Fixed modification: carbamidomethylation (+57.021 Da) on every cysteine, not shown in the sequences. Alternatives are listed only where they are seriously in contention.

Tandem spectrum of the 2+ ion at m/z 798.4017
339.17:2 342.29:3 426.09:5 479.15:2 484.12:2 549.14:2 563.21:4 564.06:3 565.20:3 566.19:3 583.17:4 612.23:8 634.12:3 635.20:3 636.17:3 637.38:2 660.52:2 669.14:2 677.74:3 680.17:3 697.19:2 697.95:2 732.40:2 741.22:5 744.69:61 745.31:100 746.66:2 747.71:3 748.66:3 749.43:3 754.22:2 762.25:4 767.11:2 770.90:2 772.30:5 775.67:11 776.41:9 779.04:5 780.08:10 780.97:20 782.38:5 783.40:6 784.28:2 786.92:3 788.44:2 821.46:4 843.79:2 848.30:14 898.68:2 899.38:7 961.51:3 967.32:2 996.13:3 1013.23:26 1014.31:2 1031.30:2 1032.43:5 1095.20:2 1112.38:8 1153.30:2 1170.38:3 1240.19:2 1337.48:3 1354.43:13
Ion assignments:
426.09 → y3
612.23 → y4
741.22 → y5
899.38 → y7
1013.23 → y8
1112.38 → y9
1354.43 → y11
677.74 → y11++
484.12 → b4
583.17 → b5
697.19 → b6
754.22 → b7
1170.38 → b10
1337.48 → y11-NH3
566.19 → b5-NH3
680.17 → b6-NH3
967.32 → b9-NH3
1153.30 → b10-NH3
1014.31 → y8 isotope
Best match: LQNQVNGTEWSWK(+6), almost certain
Modified residues: a heavy SILAC label on K13; Error: +3.3 ppm; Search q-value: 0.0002; Source protein: Exportin-1 (Xpo1, Q6P5F9); Organism: Mus musculus; Precursor neutral mass: 1594.789 Da; Residues the ladder does not order: L1-Q2, N3-Q4, S11-K13

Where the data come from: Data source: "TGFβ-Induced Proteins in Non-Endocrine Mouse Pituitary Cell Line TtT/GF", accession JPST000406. The sample was prepared from Mus musculus. Sample details: strain: TtT/GF; material: cultured cells; silac mix: vehicle (light) and SB431542 TGFβ receptor I inhibitor (heavy); fraction: fraction 10. For digestion, trypsin was used. Spectra were acquired on LTQ Orbitrap. The fragment scans are low resolution (about ±0.5 m/z).